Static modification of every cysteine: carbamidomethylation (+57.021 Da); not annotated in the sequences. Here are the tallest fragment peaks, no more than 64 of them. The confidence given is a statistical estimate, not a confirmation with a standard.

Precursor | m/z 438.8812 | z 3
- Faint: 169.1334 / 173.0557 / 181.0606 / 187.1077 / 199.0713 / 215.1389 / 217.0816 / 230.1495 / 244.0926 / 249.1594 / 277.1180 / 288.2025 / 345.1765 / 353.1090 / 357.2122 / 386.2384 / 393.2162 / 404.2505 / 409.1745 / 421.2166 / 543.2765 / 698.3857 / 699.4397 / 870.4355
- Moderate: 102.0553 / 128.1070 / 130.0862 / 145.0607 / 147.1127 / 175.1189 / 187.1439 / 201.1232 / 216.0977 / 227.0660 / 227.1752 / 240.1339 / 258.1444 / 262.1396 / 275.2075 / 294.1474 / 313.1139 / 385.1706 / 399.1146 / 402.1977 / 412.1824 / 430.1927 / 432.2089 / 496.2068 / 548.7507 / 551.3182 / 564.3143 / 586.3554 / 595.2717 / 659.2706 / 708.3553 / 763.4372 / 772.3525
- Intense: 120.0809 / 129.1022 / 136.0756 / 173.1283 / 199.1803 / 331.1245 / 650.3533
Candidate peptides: {"SGADVIIYSM[Oxidation]DK": 0.99}
PTMs: oxidation on M10 | Molecular formula: C56H91N13O21S | Theoretical neutral mass: 1313.6173 Da | Bonds covered: 10 of 11 | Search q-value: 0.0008 | From protein: Aminotransferase class V (TEPIRE1_1470, F4LUX8) | Protein positions: 280-291 | Organism: Tepidanaerobacter acetatoxydans
Annotated peaks: 129.1022 [y1-18]; 130.0862 [y1-17]; 136.0756 [imm(Y)]; 145.0607 [b2]; 147.1127 [y1]; 216.0977 [b3]; 244.0926 [internal-GAD]; 262.1396 [y2]; 313.1139 [b4-18]; 331.1245 [b4]; 345.1765 [y3-64]; 402.1977 [a5]; 409.1745 [y3]; 412.1824 [b5-18]; 430.1927 [b5]; 432.2089 [y4-64]; 496.2068 [y4]; 543.2765 [b6]; 595.2717 [y5-64]; 659.2706 [y5]; 708.3553 [y6-64]; 772.3525 [y6]

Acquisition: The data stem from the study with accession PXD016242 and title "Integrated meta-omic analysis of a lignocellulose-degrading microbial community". Experimental condition: organism: SEM1b microbial consortium (Ruminiclostridium thermocellum, Coprothermobacter proteolyticus, Methanothermobacter thermautotrophicus and others); material: cells from culture; medium: spruce cellulose medium; time: 23 h. The enzyme used for digestion was trypsin. The peptide ions were fragmented by HCD; the mass spectrometer was Q Exactive.